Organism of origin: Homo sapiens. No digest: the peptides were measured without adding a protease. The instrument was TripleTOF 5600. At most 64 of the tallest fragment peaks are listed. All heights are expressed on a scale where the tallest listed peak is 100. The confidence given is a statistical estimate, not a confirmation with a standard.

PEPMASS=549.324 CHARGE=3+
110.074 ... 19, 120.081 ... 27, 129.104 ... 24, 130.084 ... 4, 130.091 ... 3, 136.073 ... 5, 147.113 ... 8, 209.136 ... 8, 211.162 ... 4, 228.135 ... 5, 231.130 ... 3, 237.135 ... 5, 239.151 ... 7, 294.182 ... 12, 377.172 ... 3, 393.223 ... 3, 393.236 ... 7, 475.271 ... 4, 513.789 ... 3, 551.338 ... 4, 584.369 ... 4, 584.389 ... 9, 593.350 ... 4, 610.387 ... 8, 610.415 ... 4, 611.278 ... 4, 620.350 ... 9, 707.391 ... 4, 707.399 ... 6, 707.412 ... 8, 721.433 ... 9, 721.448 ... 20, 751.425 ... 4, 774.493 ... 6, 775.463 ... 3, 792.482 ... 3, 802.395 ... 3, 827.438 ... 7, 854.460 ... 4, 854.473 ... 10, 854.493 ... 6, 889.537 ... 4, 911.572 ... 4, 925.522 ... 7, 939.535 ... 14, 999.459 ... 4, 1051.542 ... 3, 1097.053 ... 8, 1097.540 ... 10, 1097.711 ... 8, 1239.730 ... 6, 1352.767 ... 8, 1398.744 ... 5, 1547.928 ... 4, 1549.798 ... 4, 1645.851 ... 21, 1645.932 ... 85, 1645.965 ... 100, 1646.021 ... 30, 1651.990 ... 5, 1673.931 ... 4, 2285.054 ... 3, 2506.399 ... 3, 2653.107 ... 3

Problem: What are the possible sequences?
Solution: {"HVRVTKAFSVNIFK": 0.99}

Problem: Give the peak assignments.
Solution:
ion	m/z
imm(H)	110.074
imm(F)	120.081
y1-H2O	129.104
y1-NH3	130.084
y1	147.113
a2	209.136
b2	237.135
y2	294.182
b3	393.236
b4-NH3	475.271
b9++	513.789
b5	593.350
b11++	620.350
y6	707.412
b6	721.448
b7-H2O	774.493
b7-NH3	775.463
b7	792.482
y7	854.473
y8	925.522
b8	939.535
b12	1352.767
prec	1645.965

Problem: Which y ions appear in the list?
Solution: y1, y2, y6, y7 and y8.